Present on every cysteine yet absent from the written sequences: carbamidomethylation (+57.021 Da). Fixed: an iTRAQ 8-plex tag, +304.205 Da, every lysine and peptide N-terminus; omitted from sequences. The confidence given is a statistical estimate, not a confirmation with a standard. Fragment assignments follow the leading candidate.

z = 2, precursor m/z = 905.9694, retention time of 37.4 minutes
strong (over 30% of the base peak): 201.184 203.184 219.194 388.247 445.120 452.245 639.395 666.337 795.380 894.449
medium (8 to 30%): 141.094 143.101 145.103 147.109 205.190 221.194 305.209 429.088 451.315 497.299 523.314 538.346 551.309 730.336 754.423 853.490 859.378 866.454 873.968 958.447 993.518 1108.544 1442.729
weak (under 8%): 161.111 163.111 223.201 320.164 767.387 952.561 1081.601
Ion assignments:
305.209 tag ion
451.315 y1
452.245 b1
538.346 y2
551.309 b2-CH4SO
639.395 y3
666.337 b3-CH4SO
730.336 b3
754.423 y4
795.380 b4-CH4SO
853.490 y5
859.378 b4
873.968 parent-CH4SO++
894.449 b5-CH4SO
952.561 y6
958.447 b5
993.518 b6-CH4SO
1081.601 y7
1108.544 b7-CH4SO
Proposed peptides:
  M[+15.9949]YDEVVDTSK | confident, 99%
Modifications: oxidation on M1; Calculated mass: 1809.9280 Da; Matched intensity: 47%; Residues whose order the peaks leave open: Y2-D3

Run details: In terms of species, the sample is from Rattus rattus. The sample: material: INS-1E insulinoma cells; strain: INS-1E. Protease for the digest: trypsin. The fragmentation method was HCD, and the measurements were made on LTQ Orbitrap Velos.